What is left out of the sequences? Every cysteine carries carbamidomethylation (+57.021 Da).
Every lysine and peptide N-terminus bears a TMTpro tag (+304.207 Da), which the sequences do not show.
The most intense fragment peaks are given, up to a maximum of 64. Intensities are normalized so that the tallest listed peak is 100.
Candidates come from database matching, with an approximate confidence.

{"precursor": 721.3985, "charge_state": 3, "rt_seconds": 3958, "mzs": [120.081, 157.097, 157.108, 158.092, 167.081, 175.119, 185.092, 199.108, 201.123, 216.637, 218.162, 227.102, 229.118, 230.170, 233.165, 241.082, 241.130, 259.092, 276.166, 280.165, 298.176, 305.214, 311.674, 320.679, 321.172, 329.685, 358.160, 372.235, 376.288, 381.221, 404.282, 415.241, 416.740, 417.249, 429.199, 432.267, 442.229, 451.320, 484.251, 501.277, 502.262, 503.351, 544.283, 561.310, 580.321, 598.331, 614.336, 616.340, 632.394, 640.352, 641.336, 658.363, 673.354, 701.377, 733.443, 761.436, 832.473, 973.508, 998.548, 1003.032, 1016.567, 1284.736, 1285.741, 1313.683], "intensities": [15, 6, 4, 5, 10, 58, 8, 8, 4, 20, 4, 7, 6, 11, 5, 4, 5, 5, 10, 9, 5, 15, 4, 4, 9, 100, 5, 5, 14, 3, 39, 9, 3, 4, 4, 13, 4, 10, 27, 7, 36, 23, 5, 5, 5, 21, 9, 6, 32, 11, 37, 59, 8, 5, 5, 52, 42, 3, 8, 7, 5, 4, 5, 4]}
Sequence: VVEEAPSIFLDPETRR
Estimated confidence: 99%
Other candidates: n/a
Chemical formula: C90[13C]7H157N23[15N]2O30
Error: +1.5 ppm
Protein: Propionyl-CoA carboxylase alpha chain, mitochondrial (Pcca, P14882)
Location: 308-323
Species: Rattus norvegicus
Precursor neutral mass: 2161.174 Da
Residues whose order the peaks leave open: P6-S7, I8-D11, T14-R15
Annotation:
120.08	imm. F
157.10	int PS-CO
157.11	y1-H2O+
158.09	y1-NH3+
167.08	int PS-H2O
175.12	y1+
185.09	int PS
199.11	int PE-CO
201.12	int SI
216.64	y3++
227.10	int PE
229.12	int VE
241.08	int EE-H2O
259.09	int EE
280.17	int PSI-H2O
298.18	int PSI
305.21	tag ion
320.68	y5-H2O++
321.17	y5-NH3++
329.69	y5++
358.16	int VEE
376.29	a1+
404.28	b1+
415.24	y3-NH3+
429.20	int VEEA
432.27	y3+
484.25	int PETR
503.35	b2+
544.28	y4-NH3+
561.31	y4+
632.39	b3+
640.35	y5-H2O+
641.34	y5-NH3+
658.36	y5+
673.35	int PSIFLD
701.38	y12++
733.44	a4+
761.44	b4+
832.47	b5+
998.55	b7-H2O+
1016.57	b7+
1313.68	y11-NH3+

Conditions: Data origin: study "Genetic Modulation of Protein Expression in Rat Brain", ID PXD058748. The sample under study is from Rattus norvegicus. Conditions of this sample: material: whole brain. The protease used was trypsin. The mass spectrometer used was Orbitrap Fusion, with HCD as the fragmentation method.